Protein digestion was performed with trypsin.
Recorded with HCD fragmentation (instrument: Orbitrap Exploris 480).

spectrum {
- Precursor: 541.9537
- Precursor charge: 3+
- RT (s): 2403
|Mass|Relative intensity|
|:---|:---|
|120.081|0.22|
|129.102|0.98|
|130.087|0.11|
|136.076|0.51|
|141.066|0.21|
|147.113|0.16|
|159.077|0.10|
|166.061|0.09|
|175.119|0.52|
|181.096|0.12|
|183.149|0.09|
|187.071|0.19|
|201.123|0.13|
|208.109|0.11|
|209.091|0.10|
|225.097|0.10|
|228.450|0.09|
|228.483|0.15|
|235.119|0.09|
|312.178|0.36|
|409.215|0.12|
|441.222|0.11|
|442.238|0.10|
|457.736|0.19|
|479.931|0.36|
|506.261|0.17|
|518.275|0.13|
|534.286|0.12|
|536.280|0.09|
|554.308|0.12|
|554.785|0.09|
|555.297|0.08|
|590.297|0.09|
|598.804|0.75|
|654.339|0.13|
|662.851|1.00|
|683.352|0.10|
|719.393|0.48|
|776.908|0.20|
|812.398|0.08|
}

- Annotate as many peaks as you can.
  159.077 a2
175.119 y1
187.071 b2
312.178 y2
441.222 y3
442.238 y10+++
479.931 y11+++
518.275 y12+++
534.286 y8++
536.280 p-NH3+++
554.308 y4
590.297 y9-NH3++
598.804 y9++
654.339 y10-NH3++
662.851 y10++
683.352 y5
719.393 y11++
776.908 y12++
812.398 y6

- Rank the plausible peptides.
  ADLKERVEELEHR
Confidence: 0.99